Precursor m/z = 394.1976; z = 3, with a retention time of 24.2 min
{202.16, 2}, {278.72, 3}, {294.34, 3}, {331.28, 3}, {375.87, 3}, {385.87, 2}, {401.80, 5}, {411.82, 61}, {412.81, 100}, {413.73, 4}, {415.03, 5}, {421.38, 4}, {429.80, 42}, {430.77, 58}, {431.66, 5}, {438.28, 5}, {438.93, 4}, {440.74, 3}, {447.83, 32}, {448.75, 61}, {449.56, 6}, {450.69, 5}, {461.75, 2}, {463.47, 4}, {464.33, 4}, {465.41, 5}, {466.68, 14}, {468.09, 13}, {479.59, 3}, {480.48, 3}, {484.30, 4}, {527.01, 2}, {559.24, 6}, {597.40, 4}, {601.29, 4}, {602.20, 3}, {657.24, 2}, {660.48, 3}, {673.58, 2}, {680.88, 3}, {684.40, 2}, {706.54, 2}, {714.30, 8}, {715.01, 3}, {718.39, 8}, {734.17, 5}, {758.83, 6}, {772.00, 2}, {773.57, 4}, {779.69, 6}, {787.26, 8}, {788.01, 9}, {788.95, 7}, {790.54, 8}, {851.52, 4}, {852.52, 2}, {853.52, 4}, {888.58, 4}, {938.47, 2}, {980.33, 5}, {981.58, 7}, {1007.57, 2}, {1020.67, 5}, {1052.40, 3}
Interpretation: EM(+15.99)VAHLHEAK [high, 90%]
PTMs: oxidation on M2
Monoisotopic mass: 1179.5706 Da
Explained intensity: 5%
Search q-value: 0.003
Assignments: z4 (468.09), z6 (718.39), c6 (714.30)

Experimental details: Enzymatic digestion was performed using trypsin. Instrument: LTQ Orbitrap Velos; fragmentation: ETD. Fragment masses are of low resolution, good to about 0.5 m/z.